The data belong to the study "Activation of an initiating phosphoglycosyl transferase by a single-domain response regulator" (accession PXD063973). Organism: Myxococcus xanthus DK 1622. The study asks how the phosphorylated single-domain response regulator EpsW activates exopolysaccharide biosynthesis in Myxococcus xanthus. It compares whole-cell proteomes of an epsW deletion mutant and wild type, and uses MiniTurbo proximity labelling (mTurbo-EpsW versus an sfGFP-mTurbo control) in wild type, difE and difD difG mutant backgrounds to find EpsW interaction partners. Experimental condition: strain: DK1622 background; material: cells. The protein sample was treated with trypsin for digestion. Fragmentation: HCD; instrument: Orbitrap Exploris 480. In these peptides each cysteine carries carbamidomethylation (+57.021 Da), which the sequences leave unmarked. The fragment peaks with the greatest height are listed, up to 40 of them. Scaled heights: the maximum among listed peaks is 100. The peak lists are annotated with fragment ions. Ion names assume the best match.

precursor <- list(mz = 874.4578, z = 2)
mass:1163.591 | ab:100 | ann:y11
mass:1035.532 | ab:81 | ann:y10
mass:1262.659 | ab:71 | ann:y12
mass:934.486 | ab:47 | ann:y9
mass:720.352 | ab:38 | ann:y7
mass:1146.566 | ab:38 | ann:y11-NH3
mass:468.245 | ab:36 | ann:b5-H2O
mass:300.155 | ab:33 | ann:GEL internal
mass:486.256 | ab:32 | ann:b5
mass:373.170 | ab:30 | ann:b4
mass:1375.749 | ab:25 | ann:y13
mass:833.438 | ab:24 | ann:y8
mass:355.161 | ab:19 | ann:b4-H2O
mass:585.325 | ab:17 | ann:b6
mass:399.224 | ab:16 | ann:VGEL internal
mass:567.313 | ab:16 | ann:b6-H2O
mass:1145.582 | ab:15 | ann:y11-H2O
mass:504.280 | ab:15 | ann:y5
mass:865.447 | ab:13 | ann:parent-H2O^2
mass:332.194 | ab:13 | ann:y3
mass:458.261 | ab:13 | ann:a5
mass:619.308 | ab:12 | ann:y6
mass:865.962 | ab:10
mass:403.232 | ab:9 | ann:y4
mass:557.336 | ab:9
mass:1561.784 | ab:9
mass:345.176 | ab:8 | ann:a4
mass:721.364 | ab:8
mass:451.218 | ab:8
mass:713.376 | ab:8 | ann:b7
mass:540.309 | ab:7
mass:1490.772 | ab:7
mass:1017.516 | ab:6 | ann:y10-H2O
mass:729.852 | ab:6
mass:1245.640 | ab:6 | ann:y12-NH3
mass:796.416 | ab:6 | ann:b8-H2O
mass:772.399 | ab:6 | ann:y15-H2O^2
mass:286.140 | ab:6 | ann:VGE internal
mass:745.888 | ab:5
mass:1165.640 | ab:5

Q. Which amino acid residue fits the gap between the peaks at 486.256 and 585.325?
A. Here the gap is 99.069, a match for valine (V) with its residue mass of 99.068.

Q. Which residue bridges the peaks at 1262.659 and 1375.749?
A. The match is leucine or isoleucine (L/I): gap 113.090, residue mass 113.084.

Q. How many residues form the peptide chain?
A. Peptide length = 17 residues.

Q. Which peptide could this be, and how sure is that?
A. SVGELVQTTITDTAGQK
Certainty: 99%
Other possibilities: n/a